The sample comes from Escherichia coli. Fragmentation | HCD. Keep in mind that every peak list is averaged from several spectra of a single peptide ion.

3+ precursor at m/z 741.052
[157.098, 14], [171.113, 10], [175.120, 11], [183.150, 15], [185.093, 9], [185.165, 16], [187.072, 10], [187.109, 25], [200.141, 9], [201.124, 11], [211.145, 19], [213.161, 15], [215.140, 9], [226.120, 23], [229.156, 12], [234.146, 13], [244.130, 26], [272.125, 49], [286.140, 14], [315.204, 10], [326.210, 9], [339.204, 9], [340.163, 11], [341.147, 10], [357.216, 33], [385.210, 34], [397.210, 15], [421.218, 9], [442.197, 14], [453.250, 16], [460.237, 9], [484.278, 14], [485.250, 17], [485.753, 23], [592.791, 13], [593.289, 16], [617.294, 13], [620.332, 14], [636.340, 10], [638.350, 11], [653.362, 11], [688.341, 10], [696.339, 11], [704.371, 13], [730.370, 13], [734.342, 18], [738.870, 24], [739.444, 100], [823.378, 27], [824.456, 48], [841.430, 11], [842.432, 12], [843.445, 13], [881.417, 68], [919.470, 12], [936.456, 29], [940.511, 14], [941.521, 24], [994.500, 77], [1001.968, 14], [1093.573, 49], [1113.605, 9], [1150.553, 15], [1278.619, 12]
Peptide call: VIYNVRTPQDVIFADEWR
Est. probability: 0.90
Modifications: none; Formula: C102H153N27O29; Monoisotopic mass: 2220.1328 Da; From protein: NADH oxidoreductase HCR (hcr, P75824); Species: Escherichia coli; Order taken from the database: V1-I2, Y3-R6, D10-V11, F13-W17
Peak assignments: 175.120 [y1]; 823.378 [y6]; 936.456 [y7]; 1150.553 [y9]; 1278.619 [y10]; 688.341 [y11²⁺]; 738.870 [y12²⁺]; 213.161 [b2]; 185.165 [a2]